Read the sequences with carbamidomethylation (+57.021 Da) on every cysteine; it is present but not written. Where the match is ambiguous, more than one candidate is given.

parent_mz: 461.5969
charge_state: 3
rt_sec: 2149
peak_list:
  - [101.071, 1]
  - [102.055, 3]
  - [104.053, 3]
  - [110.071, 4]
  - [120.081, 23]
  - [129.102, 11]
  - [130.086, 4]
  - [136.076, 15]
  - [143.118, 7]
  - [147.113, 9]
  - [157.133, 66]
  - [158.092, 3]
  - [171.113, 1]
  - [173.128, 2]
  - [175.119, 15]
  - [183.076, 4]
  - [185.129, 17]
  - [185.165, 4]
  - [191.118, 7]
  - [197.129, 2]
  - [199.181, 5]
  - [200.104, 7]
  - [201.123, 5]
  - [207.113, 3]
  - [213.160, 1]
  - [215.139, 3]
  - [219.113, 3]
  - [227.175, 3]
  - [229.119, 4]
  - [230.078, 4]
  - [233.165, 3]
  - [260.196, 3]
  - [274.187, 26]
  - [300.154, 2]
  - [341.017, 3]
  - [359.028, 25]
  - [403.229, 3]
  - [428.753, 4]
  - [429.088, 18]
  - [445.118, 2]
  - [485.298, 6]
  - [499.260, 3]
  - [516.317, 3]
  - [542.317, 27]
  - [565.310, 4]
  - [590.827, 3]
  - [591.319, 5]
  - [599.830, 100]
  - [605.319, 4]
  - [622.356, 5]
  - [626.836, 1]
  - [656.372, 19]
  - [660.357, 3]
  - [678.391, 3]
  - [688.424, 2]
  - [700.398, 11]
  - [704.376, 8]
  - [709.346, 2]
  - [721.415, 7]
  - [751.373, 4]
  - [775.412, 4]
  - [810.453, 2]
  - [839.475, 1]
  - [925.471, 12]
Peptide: ALDNIRPSLEVR
Reliability: 99%
Modifications: none
Mass error: +0.8 ppm
Bond coverage: 10 of 11
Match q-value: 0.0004
Observed mass: 1381.769 Da
Order not fixed by the main ion series: P7-S8
Peak assignments: 102.055 = Imm-E, 157.133 = a2, 158.092 = y1-NH3, 173.128 = internal-SL-CO, 175.119 = y1, 185.129 = b2, 201.123 = internal-SL, 229.119 = internal-LD, 230.078 = internal-DN, 274.187 = y2, 300.154 = b3, 403.229 = y3, 428.753 = y7++, 485.298 = y8++, 499.260 = internal-DNIR, 516.317 = y4, 542.317 = y9++, 590.827 = y10-H2O++, 591.319 = y10-NH3++, 599.830 = y10++, 656.372 = y11++, 700.398 = y6, 839.475 = y7-NH3

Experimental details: Digest: trypsin.